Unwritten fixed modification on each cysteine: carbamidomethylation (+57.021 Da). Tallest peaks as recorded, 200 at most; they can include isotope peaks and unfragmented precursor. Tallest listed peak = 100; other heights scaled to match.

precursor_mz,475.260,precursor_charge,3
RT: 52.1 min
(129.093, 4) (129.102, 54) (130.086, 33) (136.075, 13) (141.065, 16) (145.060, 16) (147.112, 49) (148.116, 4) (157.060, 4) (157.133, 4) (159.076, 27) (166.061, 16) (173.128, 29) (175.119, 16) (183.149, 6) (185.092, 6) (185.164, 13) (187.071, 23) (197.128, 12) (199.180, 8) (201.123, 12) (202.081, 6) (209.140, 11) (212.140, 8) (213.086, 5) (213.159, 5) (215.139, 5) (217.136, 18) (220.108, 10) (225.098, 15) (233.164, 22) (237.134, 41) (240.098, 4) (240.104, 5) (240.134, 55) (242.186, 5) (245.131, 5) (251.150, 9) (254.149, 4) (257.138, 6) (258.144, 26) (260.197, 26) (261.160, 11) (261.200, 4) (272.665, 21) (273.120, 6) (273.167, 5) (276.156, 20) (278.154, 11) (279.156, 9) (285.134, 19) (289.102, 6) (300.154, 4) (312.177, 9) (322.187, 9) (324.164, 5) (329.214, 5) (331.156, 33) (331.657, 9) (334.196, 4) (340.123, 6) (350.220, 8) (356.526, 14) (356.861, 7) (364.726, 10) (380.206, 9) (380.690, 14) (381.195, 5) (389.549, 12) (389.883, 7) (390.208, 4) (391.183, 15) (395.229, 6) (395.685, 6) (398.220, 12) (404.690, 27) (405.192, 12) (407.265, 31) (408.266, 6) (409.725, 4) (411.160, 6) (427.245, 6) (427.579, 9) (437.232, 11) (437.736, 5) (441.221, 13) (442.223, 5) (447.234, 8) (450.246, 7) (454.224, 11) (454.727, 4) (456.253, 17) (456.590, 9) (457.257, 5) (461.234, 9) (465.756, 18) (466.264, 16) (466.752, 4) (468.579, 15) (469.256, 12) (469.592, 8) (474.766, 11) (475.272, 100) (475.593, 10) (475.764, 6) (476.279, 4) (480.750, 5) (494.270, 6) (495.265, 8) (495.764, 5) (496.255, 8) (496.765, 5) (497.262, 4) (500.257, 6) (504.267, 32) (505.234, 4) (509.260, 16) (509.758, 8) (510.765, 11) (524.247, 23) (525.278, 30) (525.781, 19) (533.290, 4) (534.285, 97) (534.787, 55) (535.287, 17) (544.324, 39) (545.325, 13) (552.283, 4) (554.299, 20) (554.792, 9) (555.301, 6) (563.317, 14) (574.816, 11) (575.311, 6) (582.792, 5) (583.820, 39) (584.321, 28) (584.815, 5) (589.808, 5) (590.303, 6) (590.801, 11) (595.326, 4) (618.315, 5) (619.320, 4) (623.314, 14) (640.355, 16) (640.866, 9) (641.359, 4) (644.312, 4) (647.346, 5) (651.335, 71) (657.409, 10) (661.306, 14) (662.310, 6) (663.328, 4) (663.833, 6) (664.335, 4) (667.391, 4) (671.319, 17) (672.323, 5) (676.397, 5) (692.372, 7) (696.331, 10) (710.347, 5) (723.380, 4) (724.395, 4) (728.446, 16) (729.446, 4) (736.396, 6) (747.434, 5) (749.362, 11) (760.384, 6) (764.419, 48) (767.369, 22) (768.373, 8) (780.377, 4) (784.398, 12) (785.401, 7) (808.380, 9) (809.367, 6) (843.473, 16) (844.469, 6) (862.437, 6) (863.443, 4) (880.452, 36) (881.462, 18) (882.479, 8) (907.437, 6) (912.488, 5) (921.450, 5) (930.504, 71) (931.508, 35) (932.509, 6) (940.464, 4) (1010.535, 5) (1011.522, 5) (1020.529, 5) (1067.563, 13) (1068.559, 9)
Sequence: GSIVHSDALHFIK
Match probability: 0.99
Other possibilities: none
Formula: C65H102N18O18
Explained intensity: 53%
Bond coverage: 12 of 12
Species: Homo sapiens
Neutral mass: 1422.758 Da
Peak annotations:
- y1-H2O, 129.102
- y1-NH3, 130.086
- b2, 145.060
- y1, 147.112
- y1 isotope, 148.116
- internal SI-CO, 173.128
- internal IV-CO, 185.164
- internal SI, 201.123
- internal VH-CO, 209.140
- internal IV, 213.159
- internal HS, 225.098
- internal FI-CO, 233.164
- internal VH, 237.134
- b3-H2O, 240.134
- y2-H2O, 242.186
- internal LH, 251.150
- internal HF-CO, 257.138
- b3, 258.144
- y2, 260.197
- internal FI, 261.160
- y2 isotope, 261.200
- y4^2, 272.665
- y4^2 isotope, 273.167
- internal HF, 285.134
- internal ALH, 322.187
- internal VHS, 324.164
- internal HSD, 340.123
- internal IVH, 350.220
- y6^2, 364.726
- y10^3, 389.549
- y10^3 isotope, 389.883
- internal LHF, 398.220
- y3, 407.265
- y3 isotope, 408.266
- internal HSDA, 411.160
- y11^3, 427.245
- y11^3 isotope, 427.579
- y12^3, 456.253
- y12^3 isotope, 456.590
- y8^2, 465.756
- parent-H2O^3, 469.256
- parent-H2O^3 isotope, 469.592
- b5, 494.270
- b10-H2O^2, 500.257
- b10^2, 509.260
- b10^2 isotope, 509.758
- y9-H2O^2, 525.278
- y9-H2O^2 isotope, 525.781
- y9^2, 534.285
- y9^2 isotope, 534.787
- y9^2 2nd isotope, 535.287
- y4, 544.324
- y4 isotope, 545.325
- y10-H2O^2, 574.816
- b11^2, 582.792
- y10^2, 583.820
- y10^2 isotope, 584.321
- y11^2, 640.355
- y5, 657.409
- b7, 696.331
- y6, 728.446
- y6 isotope, 729.446
- b8-H2O, 749.362
- b8, 767.369
- b8 isotope, 768.373
- y7, 843.473
- y7 isotope, 844.469
- b9-H2O, 862.437
- b9-H2O isotope, 863.443
- b9, 880.452
- b9 isotope, 881.462
- y8-H2O, 912.488
- y8, 930.504
- y8 isotope, 931.508
- y8 2nd isotope, 932.509
- y9, 1067.563
- y9 isotope, 1068.559
Likely interfering peptide: GEIFLDEK, 2+, precursor 475.74. Ions: b2 187.071, y2 276.156, b3 300.154, y3 391.183, y4 504.267, y5 651.335, y6 764.419

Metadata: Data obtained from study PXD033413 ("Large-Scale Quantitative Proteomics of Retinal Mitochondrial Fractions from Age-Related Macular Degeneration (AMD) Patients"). Source species: Homo sapiens. Sample details: material: retinal pigment epithelium, organelle-enriched fraction; clinical group: no AMD (Minnesota Grading System stage 1). Cleavage enzyme: trypsin. Measured on Orbitrap Fusion Lumos.